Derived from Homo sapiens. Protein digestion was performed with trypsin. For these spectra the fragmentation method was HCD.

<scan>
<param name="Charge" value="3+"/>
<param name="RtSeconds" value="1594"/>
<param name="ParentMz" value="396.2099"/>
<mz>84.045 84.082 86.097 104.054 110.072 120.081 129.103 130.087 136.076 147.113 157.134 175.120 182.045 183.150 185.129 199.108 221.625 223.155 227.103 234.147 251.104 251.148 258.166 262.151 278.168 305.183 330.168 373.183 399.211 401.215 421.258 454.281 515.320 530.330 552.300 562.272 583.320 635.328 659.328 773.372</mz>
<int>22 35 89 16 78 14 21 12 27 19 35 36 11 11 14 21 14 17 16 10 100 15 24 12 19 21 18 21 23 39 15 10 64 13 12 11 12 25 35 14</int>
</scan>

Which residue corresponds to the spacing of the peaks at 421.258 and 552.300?
The difference is 131.042, which corresponds to methionine (M), residue mass 131.040.

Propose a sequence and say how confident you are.
HLAVMPHPER
Certainty: 0.99

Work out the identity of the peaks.
y1 175.12, y3 401.22, y5 635.33, b2 251.15, b4 421.26, b5 552.30, a2 223.16, imm. E-H2O 84.05, imm. L/I 86.10, imm. M 104.05, imm. H 110.07

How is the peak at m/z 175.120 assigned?
Peak m/z 175.120 -> y1: the last residue (R), charge 1+.